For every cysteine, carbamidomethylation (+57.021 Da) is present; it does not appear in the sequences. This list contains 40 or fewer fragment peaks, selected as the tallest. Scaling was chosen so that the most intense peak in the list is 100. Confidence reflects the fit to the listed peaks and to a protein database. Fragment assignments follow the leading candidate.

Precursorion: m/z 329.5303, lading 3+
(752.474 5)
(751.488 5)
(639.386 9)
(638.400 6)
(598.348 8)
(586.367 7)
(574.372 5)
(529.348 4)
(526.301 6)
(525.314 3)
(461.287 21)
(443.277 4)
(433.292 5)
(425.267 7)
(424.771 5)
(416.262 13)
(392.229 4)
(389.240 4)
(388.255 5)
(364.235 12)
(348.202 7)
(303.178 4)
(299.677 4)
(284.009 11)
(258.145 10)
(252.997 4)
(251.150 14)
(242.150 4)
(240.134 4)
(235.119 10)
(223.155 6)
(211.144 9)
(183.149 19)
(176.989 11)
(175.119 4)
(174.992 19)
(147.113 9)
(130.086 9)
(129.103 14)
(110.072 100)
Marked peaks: y1 (147.113), y3 (389.240), y4 (526.301), y5 (639.386), y6 (752.474), y7++ (425.267), b2 (235.119), b3 (348.202), b4 (461.287), b5 (598.348), b5++ (299.677), y1-H2O (129.103), y1-NH3 (130.086), y2-H2O (258.145), b4-H2O (443.277), a4 (433.292), internal PL-CO (183.149), internal PL (211.144), internal LH-CO (223.155), internal LH (251.150), internal LLH (364.235), internal PLLHI (574.372), Imm-H (110.072)
Peptide: HPLLHIQ[Deamidated]K (98%)
Modified residues: deamidation on Q7
Elemental formula: C46H75N13O11
Calculated monoisotopic mass: 985.5709 Da
Precursor mass error: -1.9 ppm
Share of listed intensity explained: 72%
Protein match: Endoplasmic reticulum resident protein 44 (ERP44, Q9BS26)
Residues whose order the peaks leave open: I6-Q7

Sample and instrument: The biological source of the sample is Homo sapiens. Proteolytic enzyme: trypsin. Frag. method: HCD.